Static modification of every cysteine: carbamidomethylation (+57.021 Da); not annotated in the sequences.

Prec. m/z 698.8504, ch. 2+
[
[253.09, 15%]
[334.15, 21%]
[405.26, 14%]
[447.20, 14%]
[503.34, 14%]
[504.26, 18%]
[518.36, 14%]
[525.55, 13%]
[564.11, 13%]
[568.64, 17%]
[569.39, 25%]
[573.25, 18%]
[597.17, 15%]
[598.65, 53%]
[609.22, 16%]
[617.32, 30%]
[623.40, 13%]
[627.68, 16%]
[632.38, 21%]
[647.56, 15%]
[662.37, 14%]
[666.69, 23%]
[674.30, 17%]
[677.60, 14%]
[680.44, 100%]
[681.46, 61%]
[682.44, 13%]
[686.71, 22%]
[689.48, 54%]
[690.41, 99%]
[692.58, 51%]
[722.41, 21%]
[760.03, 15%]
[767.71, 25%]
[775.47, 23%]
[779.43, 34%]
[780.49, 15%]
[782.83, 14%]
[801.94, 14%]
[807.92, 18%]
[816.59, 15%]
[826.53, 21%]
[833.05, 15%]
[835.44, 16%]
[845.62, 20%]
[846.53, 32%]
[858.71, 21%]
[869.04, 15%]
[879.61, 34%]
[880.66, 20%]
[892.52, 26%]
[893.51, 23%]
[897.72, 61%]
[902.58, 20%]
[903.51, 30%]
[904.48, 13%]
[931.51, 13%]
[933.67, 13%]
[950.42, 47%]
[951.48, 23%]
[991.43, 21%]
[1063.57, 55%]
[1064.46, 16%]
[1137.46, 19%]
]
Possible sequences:
1. WM(+15.99)IAYNNLDLK (confidence 98%)
Elemental formula: C64H97N15O18S | Theoretical neutral mass: 1395.6857 Da | Error: +0.4 ppm | Bond coverage: 4 of 10 | Protein match: C-1-tetrahydrofolate synthase, cytoplasmic (MTHFD1, A0A9L0SVF2) | Species: Equus caballus | Measured neutral mass: 1395.686 Da | Order not shown by the fragments: W1-M2, Y5-D9, L10-K11
Peak labels: 879.61 (y7) | 950.42 (y8) | 1063.57 (y9) | 334.15 (b2) | 447.20 (b3) | 518.36 (b4) | 1137.46 (b9) | 892.52 (b7-NH3) | 689.48 (parent-H2O(2+)) | 880.66 (y7 M+1) | 951.48 (y8 M+1) | 1064.46 (y9 M+1)

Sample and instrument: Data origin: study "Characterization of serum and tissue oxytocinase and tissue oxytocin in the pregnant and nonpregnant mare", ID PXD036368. Organism(s): Equus caballus. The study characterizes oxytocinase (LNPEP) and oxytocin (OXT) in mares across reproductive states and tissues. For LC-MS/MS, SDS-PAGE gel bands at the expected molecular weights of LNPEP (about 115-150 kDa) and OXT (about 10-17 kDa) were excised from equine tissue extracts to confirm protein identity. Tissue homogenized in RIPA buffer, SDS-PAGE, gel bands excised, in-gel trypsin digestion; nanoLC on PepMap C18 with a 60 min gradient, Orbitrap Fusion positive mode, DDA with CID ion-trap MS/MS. Proteolysis was carried out with trypsin. The data come from Orbitrap Fusion. Fragment tolerance: 0.5 m/z.